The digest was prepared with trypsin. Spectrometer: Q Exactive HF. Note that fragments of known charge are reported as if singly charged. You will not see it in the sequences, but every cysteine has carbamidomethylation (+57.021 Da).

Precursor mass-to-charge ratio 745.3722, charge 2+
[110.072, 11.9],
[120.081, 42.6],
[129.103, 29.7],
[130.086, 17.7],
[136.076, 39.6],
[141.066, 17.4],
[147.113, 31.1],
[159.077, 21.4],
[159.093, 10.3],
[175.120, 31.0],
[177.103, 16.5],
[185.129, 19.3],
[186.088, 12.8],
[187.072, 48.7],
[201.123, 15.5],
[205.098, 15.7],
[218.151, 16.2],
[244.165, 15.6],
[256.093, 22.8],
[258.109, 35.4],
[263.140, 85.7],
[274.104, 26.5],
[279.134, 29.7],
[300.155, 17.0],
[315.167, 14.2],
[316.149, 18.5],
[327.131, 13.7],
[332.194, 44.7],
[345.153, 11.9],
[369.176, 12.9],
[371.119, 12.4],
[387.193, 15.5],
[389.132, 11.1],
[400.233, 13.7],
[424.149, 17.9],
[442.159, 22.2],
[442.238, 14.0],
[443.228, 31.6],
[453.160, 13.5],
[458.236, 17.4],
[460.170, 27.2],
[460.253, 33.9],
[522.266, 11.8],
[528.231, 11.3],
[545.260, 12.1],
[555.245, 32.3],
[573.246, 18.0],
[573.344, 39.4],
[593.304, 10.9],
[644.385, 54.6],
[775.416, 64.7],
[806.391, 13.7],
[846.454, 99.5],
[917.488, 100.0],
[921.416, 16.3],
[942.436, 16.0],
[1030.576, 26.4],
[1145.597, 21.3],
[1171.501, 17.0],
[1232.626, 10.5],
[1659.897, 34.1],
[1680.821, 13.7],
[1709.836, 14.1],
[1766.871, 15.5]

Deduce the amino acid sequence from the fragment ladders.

Precursor at m/z 745.3722 and 2+, hence neutral mass 1488.730 Da.

The y ladder begins at 19.018 (water plus a proton) and is read from the C-terminus:
y1 147.113: +128.095 = K
y2 218.151: +71.038 = A
y3 332.194: +114.043 = N
y4 460.253: +128.059 = Q
y(n) 775.416: +315.163 = a stretch that the mass alone does not identify
y(n) 846.454: +71.038 = A
y(n) 917.488: +71.034 = A
y(n) 1030.576: +113.088 = L/I
y(n) 1145.597: +115.021 = D
y(n) 1232.626: +87.029 = S
From the end of the y ladder to the whole peptide (MH+): 257.11 = a gap that may be A + W, or E + Q (this step gives no order)

For the b series, read from the N-terminus and start from a proton (1.007):
b(n) 187.072: +186.065 = a gap that may be W, or A + D, or E + G (this step gives no order)
b(n) 258.109: +71.037 = A
b(n) 460.170: +202.061 = a gap that may be A + M, or D + S (this step gives no order)

Putting the steps together: (186.065 Da)ASDLAA(315.163 Da)QNAK. This is not a full sequence. I and L are not distinguished.

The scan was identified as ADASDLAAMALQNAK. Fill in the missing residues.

AD weighs 186.064, for the gap of 186.065.
MAL weighs 315.162, for the gap of 315.163.
The whole peptide comes to 1488.724 Da, against 1488.730 measured.

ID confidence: 99%
Ion assignments:
129.10 y1-H2O
130.09 y1-NH3
147.11 y1
159.08 a2
185.13 internal LA
186.09 internal NA
187.07 b2
201.12 y2-NH3
218.15 y2
256.09 internal DAS-H2O
258.11 b3
274.10 internal DAS
300.16 internal DLA
315.17 y3-NH3
316.15 internal SDL
327.13 b4-H2O
332.19 y3
389.13 internal DASD
442.16 b5-H2O
443.23 y4-NH3
460.17 b5
460.25 y4
555.25 b6-H2O
775.42 y7
846.45 y8
917.49 y9
1030.58 y10
1145.60 y11
1232.63 y12